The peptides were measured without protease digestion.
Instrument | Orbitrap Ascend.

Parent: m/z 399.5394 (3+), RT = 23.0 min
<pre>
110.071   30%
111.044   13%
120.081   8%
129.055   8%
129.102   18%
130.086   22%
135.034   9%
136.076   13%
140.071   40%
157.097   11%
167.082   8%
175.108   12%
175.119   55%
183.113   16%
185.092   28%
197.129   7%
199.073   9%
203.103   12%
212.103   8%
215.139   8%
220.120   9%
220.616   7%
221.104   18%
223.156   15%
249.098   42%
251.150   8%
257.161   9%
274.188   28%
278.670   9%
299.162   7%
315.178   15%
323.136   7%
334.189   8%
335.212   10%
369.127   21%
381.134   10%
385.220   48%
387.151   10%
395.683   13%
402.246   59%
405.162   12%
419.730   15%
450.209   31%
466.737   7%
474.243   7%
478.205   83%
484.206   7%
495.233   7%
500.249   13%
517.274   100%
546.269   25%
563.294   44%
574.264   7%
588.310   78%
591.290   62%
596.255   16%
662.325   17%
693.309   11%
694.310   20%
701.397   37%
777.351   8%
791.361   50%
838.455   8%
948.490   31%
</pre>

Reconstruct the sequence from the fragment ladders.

Precursor m/z 399.5394, charge 3+, neutral mass 1195.596 Da.

y series | from C-terminus | start H2O + H+ (19.018):
y1 175.119: +156.101 = R
y2 274.188: +99.069 = V
y3 402.246: +128.058 = Q
y4 517.274: +115.028 = D
y5 588.310: +71.036 = A
y6 701.397: +113.087 = L/I
y7 838.455: +137.058 = H
MH+ exceeds the last y ion by 358.15, corresponding to residues not identified by this step

Partial sequence: [358.15]HLADQVR. Each L may be isoleucine.

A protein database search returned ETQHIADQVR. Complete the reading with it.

The gap of 358.15 is ETQ, calculated 358.149.
The whole peptide comes to 1195.595 Da, against 1195.596 measured.

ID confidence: very high, 99%
Labelled peaks: imm. H = 110.071, y1 = 175.119, a2 = 203.103, internal HI-CO = 223.156, internal HI = 251.150, y2-NH3 = 257.161, y2 = 274.188, y3-NH3 = 385.220, y3 = 402.246, y7++ = 419.730, b4-H2O = 478.205, y4-NH3 = 500.249, y4 = 517.274, y5 = 588.310, b5-H2O = 591.290, b6-H2O = 662.325, y6 = 701.397, b7-H2O = 777.351, y7 = 838.455